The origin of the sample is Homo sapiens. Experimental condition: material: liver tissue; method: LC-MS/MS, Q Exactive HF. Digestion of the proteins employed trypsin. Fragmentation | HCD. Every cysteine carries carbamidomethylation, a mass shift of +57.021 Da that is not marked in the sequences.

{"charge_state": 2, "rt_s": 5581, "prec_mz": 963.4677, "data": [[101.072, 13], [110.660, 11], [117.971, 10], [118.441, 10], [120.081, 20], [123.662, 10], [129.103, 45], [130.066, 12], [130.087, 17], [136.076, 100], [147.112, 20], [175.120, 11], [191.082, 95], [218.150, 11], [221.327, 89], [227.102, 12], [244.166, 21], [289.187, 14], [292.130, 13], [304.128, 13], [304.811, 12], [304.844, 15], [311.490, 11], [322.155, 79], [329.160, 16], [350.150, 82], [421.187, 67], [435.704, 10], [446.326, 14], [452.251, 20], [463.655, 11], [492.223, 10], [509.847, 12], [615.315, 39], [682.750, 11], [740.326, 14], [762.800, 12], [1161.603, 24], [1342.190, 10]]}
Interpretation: YWAALCGTQLFYYAAK, probability 99%
Modifications: only the fixed ones
Chemical formula: C93H128N20O23S
Monoisotopic mass: 1924.9182 Da
Mass error: +1.4 ppm
Matched intensity: 57%
Bonds covered: 9 of 15
From protein: Ras-specific guanine nucleotide-releasing factor RalGPS2 (RALGPS2, Q86X27)
Neutral mass: 1924.921 Da
Peak labels: 101.072: immonium Q, 120.081: immonium F, 129.103: y1-18, 130.087: y1-17, 136.076: immonium Y, 147.112: y1, 218.150: y2, 289.187: y3, 322.155: a2, 329.160: internal WAA, 350.150: b2, 421.187: b3, 452.251: y4, 492.223: b4, 615.315: y5, 1161.603: y10